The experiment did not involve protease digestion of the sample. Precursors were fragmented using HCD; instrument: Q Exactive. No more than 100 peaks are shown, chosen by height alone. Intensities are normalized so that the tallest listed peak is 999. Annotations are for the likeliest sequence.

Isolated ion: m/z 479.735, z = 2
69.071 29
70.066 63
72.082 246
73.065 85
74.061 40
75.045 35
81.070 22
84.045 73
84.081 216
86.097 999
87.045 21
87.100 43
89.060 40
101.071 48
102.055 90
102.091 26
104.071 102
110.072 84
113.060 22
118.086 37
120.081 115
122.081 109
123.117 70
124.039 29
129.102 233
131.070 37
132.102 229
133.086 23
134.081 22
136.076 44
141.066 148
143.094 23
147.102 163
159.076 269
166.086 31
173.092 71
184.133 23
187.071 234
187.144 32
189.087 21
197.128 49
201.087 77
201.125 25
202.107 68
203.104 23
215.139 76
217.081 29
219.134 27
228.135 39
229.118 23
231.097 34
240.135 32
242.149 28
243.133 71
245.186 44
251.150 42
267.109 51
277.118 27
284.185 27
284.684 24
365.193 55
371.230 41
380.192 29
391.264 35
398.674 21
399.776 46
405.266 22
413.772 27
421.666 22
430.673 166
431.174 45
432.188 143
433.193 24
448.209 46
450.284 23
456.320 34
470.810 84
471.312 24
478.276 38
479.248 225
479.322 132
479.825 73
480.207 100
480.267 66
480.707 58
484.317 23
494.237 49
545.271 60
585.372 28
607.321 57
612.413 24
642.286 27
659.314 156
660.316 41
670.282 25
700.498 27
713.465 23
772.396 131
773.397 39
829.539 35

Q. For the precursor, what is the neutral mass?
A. Computed: 957.455 Da. Method: (m/z − 1.00728) × 2.

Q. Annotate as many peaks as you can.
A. [(84.045, "immonium E-H2O"), (86.097, "immonium L/I"), (87.100, "immonium L/I+i"), (102.055, "immonium E"), (110.072, "immonium H"), (120.081, "immonium F"), (159.076, "a(2)"), (166.086, "y(1)"), (187.071, "b(2)"), (277.118, "y(2)-H2O"), (365.193, "internal NLH"), (380.192, "internal LHE"), (432.188, "y(3)"), (433.193, "y(3)+i"), (478.276, "internal INLH"), (494.237, "internal NLHE"), (545.271, "y(4)"), (642.286, "y(5)-NH3"), (659.314, "y(5)"), (660.316, "y(5)+i"), (772.396, "y(6)"), (773.397, "y(6)+i")]

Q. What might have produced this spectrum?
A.
1. GEINLHEF (highly likely)